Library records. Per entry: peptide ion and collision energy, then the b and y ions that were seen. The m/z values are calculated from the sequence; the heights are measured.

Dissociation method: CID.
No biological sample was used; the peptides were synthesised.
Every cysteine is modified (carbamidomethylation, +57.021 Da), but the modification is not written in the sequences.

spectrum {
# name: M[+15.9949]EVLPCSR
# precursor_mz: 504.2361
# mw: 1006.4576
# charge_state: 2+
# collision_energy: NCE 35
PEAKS
519.234 1.00 = y4
632.318 0.61 = y5
376.154 0.58 = b3
489.238 0.47 = b4
731.387 0.42 = y6
277.085 0.29 = b2
175.119 0.02 = y1
260.121 0.02 = y4++
422.182 0.02 = y3
262.151 0.01 = y2
586.291 0.01 = b5
}

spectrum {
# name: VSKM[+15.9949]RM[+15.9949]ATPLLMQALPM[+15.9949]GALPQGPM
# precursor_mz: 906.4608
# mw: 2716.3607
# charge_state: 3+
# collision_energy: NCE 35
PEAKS
1095.069 1.00 = b20++
852.454 0.39 = b15++
1236.136 0.28 = b23++
1207.625 0.27 = b22++
529.244 0.25 = y5
1014.475 0.22 = y10
1038.527 0.10 = b19++
795.912 0.09 = b14++
760.393 0.06 = b13++
1034.512 0.06 = b9
630.844 0.05 = b11++
696.364 0.05 = b12++
642.328 0.04 = y6
1127.559 0.04 = y11
974.498 0.03 = b17++
1143.596 0.03 = b21++
1198.596 0.03 = y12
304.133 0.02 = y3
469.233 0.02 = b8++
574.302 0.02 = b10++
770.387 0.02 = y8
937.459 0.02 = b8
1128.572 0.02 = y21++
1326.654 0.02 = y13
1457.695 0.02 = y14
}

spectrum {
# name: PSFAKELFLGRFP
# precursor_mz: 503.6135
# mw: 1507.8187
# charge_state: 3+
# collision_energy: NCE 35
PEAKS
476.262 1.00 = y4
662.874 0.83 = y11++
589.346 0.78 = y5
706.390 0.70 = y12++
697.385 0.22 = b12++
736.414 0.22 = y6
403.198 0.17 = b4
460.747 0.17 = b8++
295.176 0.13 = y5++
368.711 0.13 = y6++
425.253 0.13 = y7++
773.419 0.13 = b7
387.213 0.09 = b7++
517.289 0.09 = b9++
531.293 0.09 = b5
920.488 0.09 = b8
185.092 0.04 = b2
419.240 0.04 = y3
489.774 0.04 = y8++
660.335 0.04 = b6
}

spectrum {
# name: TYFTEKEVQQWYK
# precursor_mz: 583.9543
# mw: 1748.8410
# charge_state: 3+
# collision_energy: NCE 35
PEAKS
743.372 1.00 = y11++
669.838 0.11 = y10++
265.118 0.08 = b2
412.187 0.02 = b3
496.255 0.02 = y3
619.314 0.02 = y9++
824.904 0.02 = y12++
752.373 0.01 = y5
}

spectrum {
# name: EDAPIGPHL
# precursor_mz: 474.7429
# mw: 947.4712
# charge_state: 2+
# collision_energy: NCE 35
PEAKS
423.235 1.00 = y4
317.190 0.74 = y6++
633.372 0.17 = y6
366.214 0.09 = y3
352.708 0.07 = y7++
536.319 0.07 = y5
316.114 0.04 = b3
704.409 0.04 = y7
245.077 0.02 = b2
269.161 0.02 = y2
409.196 0.02 = b8++
526.251 0.02 = b5
410.222 0.01 = y8++
}

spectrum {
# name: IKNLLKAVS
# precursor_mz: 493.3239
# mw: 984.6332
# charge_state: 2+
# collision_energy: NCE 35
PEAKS
440.803 1.00 = b8++
744.461 0.60 = y7
436.782 0.29 = y8++
517.334 0.17 = y5
582.397 0.17 = b5
242.186 0.14 = b2
404.250 0.13 = y4
469.313 0.12 = b4
630.419 0.12 = y6
710.492 0.11 = b6
356.229 0.08 = b3
781.529 0.07 = b7
880.598 0.07 = b8
391.268 0.04 = b7++
205.118 0.03 = y2
355.750 0.02 = b6++
276.155 0.01 = y3
872.556 0.01 = y8
}

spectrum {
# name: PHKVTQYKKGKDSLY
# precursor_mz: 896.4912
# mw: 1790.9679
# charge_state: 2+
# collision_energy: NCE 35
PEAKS
805.954 1.00 = b14++
847.965 0.49 = y14++
705.896 0.47 = b12++
779.435 0.41 = y13++
682.341 0.25 = y6
810.436 0.21 = y7
1110.642 0.21 = b9
854.452 0.20 = b7
1330.700 0.19 = y11
648.383 0.18 = b11++
1429.769 0.15 = y12
1101.594 0.14 = y9
982.547 0.13 = b8
749.412 0.12 = b13++
1557.864 0.12 = y13
363.214 0.11 = b3
691.389 0.11 = b6
938.531 0.10 = y8
462.282 0.04 = b4
715.388 0.03 = y12++
497.224 0.02 = y4
665.854 0.02 = y11++
1167.663 0.02 = b10
1229.652 0.02 = y10
382.197 0.01 = y3
563.330 0.01 = b5
625.319 0.01 = y5
}

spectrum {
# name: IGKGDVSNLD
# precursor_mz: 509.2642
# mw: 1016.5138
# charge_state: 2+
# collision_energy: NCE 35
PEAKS
442.745 1.00 = b9++
771.400 0.97 = b8
570.325 0.48 = b6
247.129 0.23 = y2
448.204 0.21 = y4
386.203 0.18 = b8++
471.256 0.18 = b5
657.357 0.17 = b7
884.484 0.13 = b9
904.437 0.10 = y9
299.208 0.06 = b3
547.272 0.06 = y5
719.321 0.06 = y7
847.416 0.06 = y8
361.172 0.04 = y3
452.722 0.01 = y9++
662.299 0.01 = y6
}

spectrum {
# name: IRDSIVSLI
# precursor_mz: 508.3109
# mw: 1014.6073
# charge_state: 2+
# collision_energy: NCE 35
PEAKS
442.764 1.00 = b8++
684.404 0.60 = b6
884.520 0.52 = b8
771.436 0.38 = b7
332.218 0.18 = y3
585.336 0.17 = b5
431.286 0.14 = y4
245.186 0.11 = y2
386.222 0.11 = b7++
451.769 0.05 = y8++
472.251 0.04 = b4
270.192 0.02 = b2
342.706 0.02 = b6++
385.219 0.01 = b3
544.370 0.01 = y5
631.403 0.01 = y6
902.531 0.01 = y8
}

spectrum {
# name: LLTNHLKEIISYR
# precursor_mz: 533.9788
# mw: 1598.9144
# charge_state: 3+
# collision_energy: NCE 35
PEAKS
687.380 1.00 = y11++
425.214 0.16 = y3
743.922 0.16 = y12++
538.298 0.13 = y4
588.361 0.10 = b10++
579.325 0.08 = b5
780.425 0.07 = y6
227.175 0.06 = b2
475.277 0.06 = b8++
636.857 0.06 = y10++
651.382 0.06 = y5
454.764 0.05 = y7++
511.306 0.04 = y8++
338.182 0.03 = y2
692.409 0.03 = b6
820.504 0.03 = b7
410.756 0.02 = b7++
442.266 0.02 = b4
949.547 0.02 = b8
}

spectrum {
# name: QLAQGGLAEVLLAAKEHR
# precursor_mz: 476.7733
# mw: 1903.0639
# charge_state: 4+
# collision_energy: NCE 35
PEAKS
618.857 1.00 = y11++
583.338 0.91 = y10++
412.741 0.74 = y7++
555.289 0.34 = b6
518.817 0.31 = y9++
488.616 0.26 = y14+++
469.283 0.23 = y8++
668.373 0.16 = b7
450.602 0.11 = y12+++
675.399 0.11 = y12++
732.420 0.08 = y14++
356.198 0.06 = y6++
441.220 0.06 = y3
592.676 0.05 = y17+++
320.680 0.04 = y5++
346.214 0.04 = y9+++
313.187 0.03 = b3
389.228 0.03 = y10+++
739.410 0.03 = b8
312.178 0.02 = y2
498.267 0.02 = b5
577.325 0.02 = b17+++
640.353 0.02 = y5
703.909 0.02 = y13++
868.452 0.02 = b9
}

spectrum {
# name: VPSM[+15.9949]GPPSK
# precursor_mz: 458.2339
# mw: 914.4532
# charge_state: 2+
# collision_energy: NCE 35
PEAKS
408.700 1.00 = y8++
719.339 0.15 = y7
816.392 0.07 = y8
485.272 0.05 = y5
197.128 0.04 = b2
360.173 0.04 = y7++
428.250 0.04 = y4
769.355 0.03 = b8
431.196 0.02 = b4
632.307 0.02 = y6
234.145 0.01 = y2
488.217 0.01 = b5
}